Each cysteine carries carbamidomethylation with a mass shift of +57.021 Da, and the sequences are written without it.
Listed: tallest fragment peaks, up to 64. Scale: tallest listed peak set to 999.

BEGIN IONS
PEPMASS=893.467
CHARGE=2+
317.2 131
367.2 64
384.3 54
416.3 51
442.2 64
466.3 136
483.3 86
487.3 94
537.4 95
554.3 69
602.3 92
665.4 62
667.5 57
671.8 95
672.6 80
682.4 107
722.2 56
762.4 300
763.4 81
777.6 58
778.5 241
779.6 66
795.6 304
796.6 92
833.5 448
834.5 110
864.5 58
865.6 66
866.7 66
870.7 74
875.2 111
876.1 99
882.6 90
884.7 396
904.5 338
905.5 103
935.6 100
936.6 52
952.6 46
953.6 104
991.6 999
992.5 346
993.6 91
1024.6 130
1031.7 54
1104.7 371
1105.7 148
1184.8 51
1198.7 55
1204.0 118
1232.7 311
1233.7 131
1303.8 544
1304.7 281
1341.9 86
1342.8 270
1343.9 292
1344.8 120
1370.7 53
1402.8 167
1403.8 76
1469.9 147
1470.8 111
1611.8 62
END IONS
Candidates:
* QAALVAQISAACDAVAAR (prob. 99%)
Modified residues: only the fixed ones | Formula: C74H128N24O25S | Backbone bonds with an ion: 13 of 17 | From protein: TRUD domain-containing protein (CHLRE_01g007651v5, A0A2K3E560) | Protein positions: 519-536 | Neutral mass: 1784.919 Da
Marked peaks:
317.2: y3
367.2: b4-NH3
384.3: b4
416.3: y4
466.3: b5-NH3
483.3: b5
487.3: y5
537.4: b6-NH3
554.3: b6
602.3: y6
665.4: b7-NH3
682.4: b7
762.4: y7
763.4: y7+i
777.6: b8-H2O
778.5: b8-NH3
779.6: b8-NH3+i
795.6: b8
796.6: b8+i
833.5: y8
834.5: y8+i
864.5: b9-H2O
865.6: b9-NH3
882.6: b9
884.7: prec-H2O²⁺
904.5: y9
905.5: y9+i
935.6: b10-H2O
953.6: b10
991.6: y10
992.5: y10+i
1024.6: b11
1104.7: y11
1105.7: y11+i
1184.8: b12
1232.7: y12
1233.7: y12+i
1303.8: y13
1304.7: y13+i
1370.7: b14
1402.8: y14
1403.8: y14+i
1469.9: b15
1470.8: b15+i
1611.8: b17

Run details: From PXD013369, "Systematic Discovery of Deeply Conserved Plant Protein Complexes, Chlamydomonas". Species of origin: Chlamydomonas reinhardtii. The sample: run type: fraction series; strain: UTEX 2337 (cell wall-less); material: whole cells; extract: nuclear extract (CelLytic PN kit); method: size exclusion fractionation (BioSep-SEC-s4000), Orbitrap Fusion; fraction: 27. Digestion protease: trypsin. Fragment masses are of low resolution, good to about 0.5 m/z.